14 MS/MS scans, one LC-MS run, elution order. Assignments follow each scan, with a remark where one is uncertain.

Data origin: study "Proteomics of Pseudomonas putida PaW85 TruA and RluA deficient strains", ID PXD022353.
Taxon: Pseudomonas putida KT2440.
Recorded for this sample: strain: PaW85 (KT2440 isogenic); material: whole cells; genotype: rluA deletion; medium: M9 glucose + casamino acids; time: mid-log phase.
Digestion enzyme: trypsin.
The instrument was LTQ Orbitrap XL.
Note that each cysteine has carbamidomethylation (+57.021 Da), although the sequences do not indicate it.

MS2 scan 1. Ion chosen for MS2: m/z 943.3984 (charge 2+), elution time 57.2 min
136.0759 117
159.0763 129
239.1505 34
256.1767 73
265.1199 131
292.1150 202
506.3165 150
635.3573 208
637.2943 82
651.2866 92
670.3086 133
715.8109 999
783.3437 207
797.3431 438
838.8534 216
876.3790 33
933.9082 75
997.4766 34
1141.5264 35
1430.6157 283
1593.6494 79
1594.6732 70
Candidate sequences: {"VRIHETCTSGCEYTGD as its M+1 isotope": "90%", "VRIHETCTSGCEYSGE as its M+1 isotope": "5%"}
The evidence is split between these peptides.
Monoisotopic mass: 1883.7778 Da
Bond coverage: 9 of 15
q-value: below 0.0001
Measured neutral mass: 1884.782 Da (M+1 peak)
Order taken from the database: V1-R2, I3-H4, T6-T8, S9-G10, T14-G15
Ions assigned under the best match:
136.0759 117 imm Y
159.0763 129 internal TG
239.1505 34 b2-NH3+
256.1767 73 b2+
265.1199 131 internal YT
292.1150 202 y3+
506.3165 150 b4+
635.3573 208 b5+
637.2943 82 unassigned
651.2866 92 b11++
670.3086 133 unassigned
715.8109 999 b12++
783.3437 207 unassigned
797.3431 438 b13++
838.8534 216 b14-H2O++
876.3790 33 b15++
933.9082 75 prec-H2O++
997.4766 34 b8+
1141.5264 35 b10+
1430.6157 283 b12+
1593.6494 79 b13+
1594.6732 70 unassigned

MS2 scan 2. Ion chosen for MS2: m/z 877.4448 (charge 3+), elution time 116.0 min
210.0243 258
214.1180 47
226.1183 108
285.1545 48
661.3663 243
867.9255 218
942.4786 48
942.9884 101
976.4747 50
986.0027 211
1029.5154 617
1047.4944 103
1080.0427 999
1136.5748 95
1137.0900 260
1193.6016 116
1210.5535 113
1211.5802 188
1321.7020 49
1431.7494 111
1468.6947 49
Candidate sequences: {"GSVNLTSSSTSTSVGIYDKDDKLVR as its M+1 isotope": "80%", "GSVN[+0.9840]LTSSSTSTSVGIYDKDDKLVR": "10%"}
The 1 Da shift has two readings: isotope or deamidation.
Measured neutral mass: 2629.313 Da (M+1 peak)
Ions assigned under the best match:
210.0243 258 unassigned
214.1180 47 internal VN
226.1183 108 b3-H2O+
285.1545 48 unassigned
661.3663 243 y11++
867.9255 218 unassigned
942.4786 48 y17++
942.9884 101 y17++ isotope
976.4747 50 unassigned
986.0027 211 y18++
1029.5154 617 y19++
1047.4944 103 unassigned
1080.0427 999 y20++
1136.5748 95 y21++
1137.0900 260 unassigned
1193.6016 116 y22++
1210.5535 113 unassigned
1211.5802 188 unassigned
1321.7020 49 y11+
1431.7494 111 unassigned
1468.6947 49 unassigned

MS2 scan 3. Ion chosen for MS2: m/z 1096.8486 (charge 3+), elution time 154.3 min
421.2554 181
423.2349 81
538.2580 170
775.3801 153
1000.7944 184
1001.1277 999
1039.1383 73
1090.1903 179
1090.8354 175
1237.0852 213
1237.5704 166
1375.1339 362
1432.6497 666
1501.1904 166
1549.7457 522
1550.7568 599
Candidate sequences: {"TAIHDFEGEQ[+0.9840]TYSEKPGHNFALNYDFVR as its M+2 isotope": "70%", "TAIHDFEGEQTYSEKPGHNFALNYDFVR as its M+3 isotope": "15%", "something else": "15%"}
The 1 Da shift has two readings: isotope or deamidation.
Measured neutral mass: 3287.524 Da (M+2 peak)
Ions assigned under the best match:
421.2554 181 y3+
423.2349 81 b4+
538.2580 170 b5+
775.3801 153 y13++
1000.7944 184 unassigned
1001.1277 999 unassigned
1039.1383 73 unassigned
1090.1903 179 prec-H2O+++
1090.8354 175 unassigned
1237.0852 213 y21++
1237.5704 166 b22++
1375.1339 362 y23++
1432.6497 666 y24++
1501.1904 166 y25++
1549.7457 522 y13+
1550.7568 599 y13+ isotope

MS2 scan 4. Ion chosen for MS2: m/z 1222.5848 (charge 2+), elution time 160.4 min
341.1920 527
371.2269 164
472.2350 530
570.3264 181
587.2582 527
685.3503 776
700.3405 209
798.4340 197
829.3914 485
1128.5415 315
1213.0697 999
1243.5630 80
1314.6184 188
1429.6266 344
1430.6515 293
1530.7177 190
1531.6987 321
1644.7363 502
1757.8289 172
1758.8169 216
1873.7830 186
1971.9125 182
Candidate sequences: {"LKEAGADINTGEDWIELDMHGK as its M+2 isotope": "99%"}
Monoisotopic mass: 2441.1533 Da
Bond coverage: 13 of 21
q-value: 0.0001
Measured neutral mass: 2443.155 Da (M+2 peak)
Order taken from the database: L1-E3, A4-A6, G11-E12, W14-I15, H20-K22
Ions assigned:
341.1920 527 y3+
371.2269 164 b3+
472.2350 530 y4+
570.3264 181 b6+
587.2582 527 y5+
685.3503 776 b7+
700.3405 209 y6+
798.4340 197 b8+
829.3914 485 y7+
1128.5415 315 y9+
1213.0697 999 prec-NH3++
1243.5630 80 y10+
1314.6184 188 b13+
1429.6266 344 y12+
1430.6515 293 unassigned
1530.7177 190 y13+
1531.6987 321 unassigned
1644.7363 502 y14+
1757.8289 172 y15+
1758.8169 216 unassigned
1873.7830 186 unassigned
1971.9125 182 unassigned

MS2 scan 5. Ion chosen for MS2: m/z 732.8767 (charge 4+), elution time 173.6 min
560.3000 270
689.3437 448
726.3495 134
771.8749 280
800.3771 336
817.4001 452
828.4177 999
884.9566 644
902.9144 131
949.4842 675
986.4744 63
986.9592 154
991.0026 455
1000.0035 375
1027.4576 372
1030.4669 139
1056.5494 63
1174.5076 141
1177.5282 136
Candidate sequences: {"RSVLEAENSAEREALLETLQEGQ[+0.9840]QVK": "45%", "RSVLEAENSAEREALLETLQEGQQ[+0.9840]VK": "40%", "something else": "15%"}
Same sequence; the site is what is uncertain.
Measured neutral mass: 2927.478 Da
Ions assigned under the best match:
560.3000 270 y5+
689.3437 448 y6+
726.3495 134 unassigned
771.8749 280 b14++
800.3771 336 y7-NH3+
817.4001 452 y7+
828.4177 999 b15++
884.9566 644 b16++
902.9144 131 unassigned
949.4842 675 b17++
986.4744 63 unassigned
986.9592 154 unassigned
991.0026 455 b18-H2O++
1000.0035 375 b18++
1027.4576 372 unassigned
1030.4669 139 unassigned
1056.5494 63 b19++
1174.5076 141 unassigned
1177.5282 136 unassigned

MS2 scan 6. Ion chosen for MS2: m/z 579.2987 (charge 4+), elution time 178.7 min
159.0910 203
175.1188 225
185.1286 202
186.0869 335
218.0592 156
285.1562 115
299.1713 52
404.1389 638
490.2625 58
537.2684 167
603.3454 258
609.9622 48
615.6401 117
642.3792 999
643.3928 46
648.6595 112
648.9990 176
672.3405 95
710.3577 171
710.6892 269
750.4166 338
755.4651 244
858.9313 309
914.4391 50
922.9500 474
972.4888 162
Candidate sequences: {"AINAVQMALRGDGEHFISLDR as its M+1 isotope": "99%"}
Monoisotopic mass: 2312.1695 Da
Bond coverage: 10 of 20
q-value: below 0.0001
Measured neutral mass: 2313.166 Da (M+1 peak)
Order taken from the database: A1-I2, M7-D12, G13-H15, S18-D20
Ions assigned:
159.0910 203 unassigned
175.1188 225 y1+
185.1286 202 b2+
186.0869 335 internal NA
218.0592 156 unassigned
285.1562 115 internal NAV
299.1713 52 b3+
404.1389 638 unassigned
490.2625 58 y4+
537.2684 167 y9++
603.3454 258 y5+
609.9622 48 unassigned
615.6401 117 y16+++
642.3792 999 unassigned
643.3928 46 unassigned
648.6595 112 y17+++
648.9990 176 y17+++ isotope
672.3405 95 y18+++
710.3577 171 y19+++
710.6892 269 y19+++ isotope
750.4166 338 y6+
755.4651 244 unassigned
858.9313 309 y15++
914.4391 50 y16-NH3++
922.9500 474 y16++
972.4888 162 y17++

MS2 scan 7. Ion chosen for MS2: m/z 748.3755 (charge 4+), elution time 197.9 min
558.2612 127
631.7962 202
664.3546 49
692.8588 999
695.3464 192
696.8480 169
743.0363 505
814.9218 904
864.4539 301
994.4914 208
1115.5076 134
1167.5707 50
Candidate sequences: {"DPGLRFEN[+0.9840]GQFVMIGLQQDNGRPLMR as its M+1 isotope": "55%", "something else": "45%"}
Measured neutral mass: 2989.473 Da (M+1 peak)
Ions assigned:
558.2612 127 b10++
631.7962 202 b11++
664.3546 49 y11++
692.8588 999 y12++
695.3464 192 unassigned
696.8480 169 unassigned
743.0363 505 unassigned
814.9218 904 y14++
864.4539 301 y15++
994.4914 208 unassigned
1115.5076 134 b10+
1167.5707 50 unassigned

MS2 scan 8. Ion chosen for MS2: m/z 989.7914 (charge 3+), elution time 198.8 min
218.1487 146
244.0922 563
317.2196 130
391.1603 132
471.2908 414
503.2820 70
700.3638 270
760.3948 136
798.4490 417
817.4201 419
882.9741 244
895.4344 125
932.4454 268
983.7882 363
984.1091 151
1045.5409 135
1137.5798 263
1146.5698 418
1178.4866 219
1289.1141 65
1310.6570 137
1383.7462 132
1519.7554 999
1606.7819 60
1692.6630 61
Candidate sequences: {"DQFADAMQRN[+0.9840]GNDLDKTIDGWAGEVAK as its M+1 isotope": "85%", "something else": "15%"}
Monoisotopic mass: 2965.3512 Da
Bond coverage: 12 of 26
Measured neutral mass: 2966.352 Da (M+1 peak)
Order taken from the database: D1-Q2, A4-N10, G11-D15, W21-A22, G23-E24, A26-K27
Ions assigned:
218.1487 146 y2+
244.0922 563 b2+
317.2196 130 y3+
391.1603 132 b3+
471.2908 414 unassigned
503.2820 70 y5+
700.3638 270 unassigned
760.3948 136 y7+
798.4490 417 unassigned
817.4201 419 y8+
882.9741 244 unassigned
895.4344 125 unassigned
932.4454 268 y9+
983.7882 363 prec-NH3+++
984.1091 151 unassigned
1045.5409 135 y10+
1137.5798 263 unassigned
1146.5698 418 y11+
1178.4866 219 b10+
1289.1141 65 unassigned
1310.6570 137 unassigned
1383.7462 132 unassigned
1519.7554 999 unassigned
1606.7819 60 unassigned
1692.6630 61 b15+

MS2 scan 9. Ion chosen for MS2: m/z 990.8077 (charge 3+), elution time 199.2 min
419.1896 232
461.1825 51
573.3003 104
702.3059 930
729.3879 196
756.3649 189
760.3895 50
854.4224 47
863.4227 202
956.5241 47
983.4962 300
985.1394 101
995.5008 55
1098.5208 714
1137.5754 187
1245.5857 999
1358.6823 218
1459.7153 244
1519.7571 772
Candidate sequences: {"MMRPGEPPTKDAAETLFN[+0.9840]NLFFSAER": "90%"}
Monoisotopic mass: 2969.4052 Da
Precursor mass error: -1.3 ppm
Bond coverage: 8 of 25
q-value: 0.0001
Measured neutral mass: 2969.401 Da
Order taken from the database: M1-R3, P4-E6, P7-E14, N19-L20, F21-R26
Ions assigned:
419.1896 232 b3+
461.1825 51 unassigned
573.3003 104 unassigned
702.3059 930 b6+
729.3879 196 unassigned
756.3649 189 y6+
760.3895 50 unassigned
854.4224 47 b16-H2O++
863.4227 202 b16++
956.5241 47 unassigned
983.4962 300 y8+
985.1394 101 prec-NH3+++
995.5008 55 unassigned
1098.5208 714 y9+
1137.5754 187 unassigned
1245.5857 999 y10+
1358.6823 218 y11+
1459.7153 244 y12+
1519.7571 772 unassigned

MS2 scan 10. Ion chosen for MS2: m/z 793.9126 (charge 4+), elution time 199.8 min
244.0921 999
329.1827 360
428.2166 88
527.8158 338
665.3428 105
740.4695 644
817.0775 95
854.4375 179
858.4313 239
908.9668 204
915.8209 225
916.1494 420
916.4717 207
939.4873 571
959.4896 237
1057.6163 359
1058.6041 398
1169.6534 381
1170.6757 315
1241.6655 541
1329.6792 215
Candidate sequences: {"AGDIAALIGMKDVTTGDTLCN[+0.9840]ADKPIILER": "90%"}
Monoisotopic mass: 3171.6156 Da
Precursor mass error: +1.8 ppm
Bond coverage: 11 of 29
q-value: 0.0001
Measured neutral mass: 3171.621 Da
Order taken from the database: A1-D3, A6-L7, I8-V13, G16-L19, A22-K24, P25-R30
Ions assigned:
244.0921 999 b3+
329.1827 360 unassigned
428.2166 88 b5+
527.8158 338 y9++
665.3428 105 y11++
740.4695 644 y6+
817.0775 95 unassigned
854.4375 179 y23+++
858.4313 239 y15++
908.9668 204 y16++
915.8209 225 y25+++
916.1494 420 y25+++ isotope
916.4717 207 unassigned
939.4873 571 y26+++
959.4896 237 y17++
1057.6163 359 unassigned
1058.6041 398 unassigned
1169.6534 381 y10+
1170.6757 315 unassigned
1241.6655 541 unassigned
1329.6792 215 y11+

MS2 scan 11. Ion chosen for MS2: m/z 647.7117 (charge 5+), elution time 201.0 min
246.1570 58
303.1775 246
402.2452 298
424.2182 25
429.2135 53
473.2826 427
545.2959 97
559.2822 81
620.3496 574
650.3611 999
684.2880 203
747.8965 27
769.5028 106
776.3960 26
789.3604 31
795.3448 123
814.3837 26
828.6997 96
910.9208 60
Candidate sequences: {"QFLGMLGMHGSYTANMAMHHADVIFAVGAR as its M+1 isotope": "45%", "QFLGM[+15.9949]LGMHGSFTANMAMHHADVIFAVGAR as its M+1 isotope": "10%", "something else": "45%"}
The evidence is split between these peptides.
Measured neutral mass: 3233.522 Da (M+1 peak)
Ions assigned under the best match:
246.1570 58 y2+
303.1775 246 y3+
402.2452 298 y4+
424.2182 25 unassigned
429.2135 53 b4-NH3+
473.2826 427 y5+
545.2959 97 unassigned
559.2822 81 unassigned
620.3496 574 y6+
650.3611 999 unassigned
684.2880 203 unassigned
747.8965 27 unassigned
769.5028 106 unassigned
776.3960 26 unassigned
789.3604 31 unassigned
795.3448 123 unassigned
814.3837 26 unassigned
828.6997 96 unassigned
910.9208 60 unassigned

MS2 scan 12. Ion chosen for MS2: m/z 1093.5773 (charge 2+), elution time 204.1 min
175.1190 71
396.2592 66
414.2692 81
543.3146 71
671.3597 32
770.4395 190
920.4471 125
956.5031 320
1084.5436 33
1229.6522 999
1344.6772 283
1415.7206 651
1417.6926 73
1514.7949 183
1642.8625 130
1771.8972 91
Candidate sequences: {"ATKLEQVADPLVMATEAELR as its M+1 isotope": "90%"}
Monoisotopic mass: 2184.1460 Da
Bond coverage: 8 of 19
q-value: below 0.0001
Measured neutral mass: 2185.140 Da (M+1 peak)
Order taken from the database: A1-L4, P10-V12, M13-L19
Ions assigned:
175.1190 71 y1+
396.2592 66 b4-H2O+
414.2692 81 b4+
543.3146 71 b5+
671.3597 32 b6+
770.4395 190 b7+
920.4471 125 y8+
956.5031 320 b9+
1084.5436 33 unassigned
1229.6522 999 y11+
1344.6772 283 y12+
1415.7206 651 y13+
1417.6926 73 unassigned
1514.7949 183 y14+
1642.8625 130 y15+
1771.8972 91 y16+

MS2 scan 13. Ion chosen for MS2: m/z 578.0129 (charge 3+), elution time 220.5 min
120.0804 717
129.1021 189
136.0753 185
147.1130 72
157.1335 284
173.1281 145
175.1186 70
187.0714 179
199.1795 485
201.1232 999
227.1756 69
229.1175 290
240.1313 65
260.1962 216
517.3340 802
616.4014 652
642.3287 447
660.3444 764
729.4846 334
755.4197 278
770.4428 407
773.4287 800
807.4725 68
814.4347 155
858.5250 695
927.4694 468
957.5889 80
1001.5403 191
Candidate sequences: {"HPIPAGSIVELVGTVIK as its M+2 isotope": "99%"}
Monoisotopic mass: 1729.0138 Da
Bond coverage: 8 of 16
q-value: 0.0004
Measured neutral mass: 1731.017 Da (M+2 peak)
Order taken from the database: H1-S7, G13-V15
Ions assigned:
120.0804 717 unassigned
129.1021 189 y1-H2O+
136.0753 185 unassigned
147.1130 72 y1+
157.1335 284 unassigned
173.1281 145 internal SI-CO
175.1186 70 unassigned
187.0714 179 unassigned
199.1795 485 unassigned
201.1232 999 internal SI
227.1756 69 unassigned
229.1175 290 internal VE
240.1313 65 unassigned
260.1962 216 y2+
517.3340 802 y5+
616.4014 652 y6+
642.3287 447 b7-H2O+
660.3444 764 b7+
729.4846 334 y7+
755.4197 278 b8-H2O+
770.4428 407 unassigned
773.4287 800 b8+
807.4725 68 unassigned
814.4347 155 unassigned
858.5250 695 y8+
927.4694 468 unassigned
957.5889 80 y9+
1001.5403 191 b10+

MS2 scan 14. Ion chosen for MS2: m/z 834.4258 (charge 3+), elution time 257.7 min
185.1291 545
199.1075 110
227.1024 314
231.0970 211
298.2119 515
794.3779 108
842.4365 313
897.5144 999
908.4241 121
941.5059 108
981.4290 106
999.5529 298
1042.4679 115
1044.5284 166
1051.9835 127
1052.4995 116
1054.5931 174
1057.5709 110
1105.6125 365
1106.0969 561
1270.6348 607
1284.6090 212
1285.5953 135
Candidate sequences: {"ALLVSEALDGFVELDTWHAEGAR as its M+2 isotope": "90%"}
Monoisotopic mass: 2498.2442 Da
Bond coverage: 7 of 22
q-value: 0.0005
Measured neutral mass: 2500.256 Da (M+2 peak)
Order taken from the database: A1-L2, S5-A7, L8-D9, G10-V12, E13-L14, D15-R23
Ions assigned:
185.1291 545 b2+
199.1075 110 unassigned
227.1024 314 unassigned
231.0970 211 unassigned
298.2119 515 b3+
794.3779 108 y14++
842.4365 313 unassigned
897.5144 999 unassigned
908.4241 121 y16++
941.5059 108 unassigned
981.4290 106 unassigned
999.5529 298 unassigned
1042.4679 115 y9+
1044.5284 166 unassigned
1051.9835 127 y19++
1052.4995 116 unassigned
1054.5931 174 unassigned
1057.5709 110 unassigned
1105.6125 365 unassigned
1106.0969 561 unassigned
1270.6348 607 unassigned
1284.6090 212 y11+
1285.5953 135 unassigned